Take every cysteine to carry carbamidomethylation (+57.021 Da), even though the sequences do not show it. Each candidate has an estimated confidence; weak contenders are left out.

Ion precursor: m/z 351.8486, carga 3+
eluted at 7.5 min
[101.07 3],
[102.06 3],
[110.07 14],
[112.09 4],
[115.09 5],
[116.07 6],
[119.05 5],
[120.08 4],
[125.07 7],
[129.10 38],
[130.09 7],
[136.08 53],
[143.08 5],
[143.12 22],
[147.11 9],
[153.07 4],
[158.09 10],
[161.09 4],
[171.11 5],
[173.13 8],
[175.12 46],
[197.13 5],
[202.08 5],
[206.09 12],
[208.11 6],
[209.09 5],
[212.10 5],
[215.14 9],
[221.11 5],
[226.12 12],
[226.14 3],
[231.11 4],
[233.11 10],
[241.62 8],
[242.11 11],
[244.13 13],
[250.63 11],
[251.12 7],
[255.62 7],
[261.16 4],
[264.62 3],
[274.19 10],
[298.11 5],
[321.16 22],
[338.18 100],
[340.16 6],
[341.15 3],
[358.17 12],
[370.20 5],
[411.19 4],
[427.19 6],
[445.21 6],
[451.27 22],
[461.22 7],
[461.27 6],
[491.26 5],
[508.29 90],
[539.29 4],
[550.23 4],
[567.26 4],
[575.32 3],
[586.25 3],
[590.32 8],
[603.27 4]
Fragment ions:
175.12 → y1 +R
338.18 → y2 +Y
451.27 → y3 +I
226.14 → y3 2+
508.29 → y4 +G
244.13 → b2 +DK
358.17 → b3 +N
445.21 → b4 +S
603.27 → b6 +TG
158.09 → y1-NH3
321.16 → y2-NH3
491.26 → y4-NH3
226.12 → b2-H2O
341.15 → b3-NH3
427.19 → b4-H2O
264.62 → b5-H2O 2+
586.25 → b6-NH3
143.12 → int(GI-CO)
171.11 → int(GI)
202.08 → int(NS)
112.09 → imm R-NH3
136.08 → imm Y
Putative peptide: DKNSTGIYR [98%]
Mods: none; Elemental formula: C44H72N14O16; Theoretical neutral mass: 1052.5251 Da; Cleavages seen: 7 of 8; Protein's organism: Plasmodium falciparum; Order not shown by the fragments: D1-K2

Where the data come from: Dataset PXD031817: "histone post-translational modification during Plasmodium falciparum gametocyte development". Sampled organism(s): Plasmodium falciparum 3D7. The sample: strain: 3D7; material: gametocytes; extract: acid-extracted histones, in-gel digest. Digested with trypsin. Tandem mass spectra were obtained on Q Exactive Plus.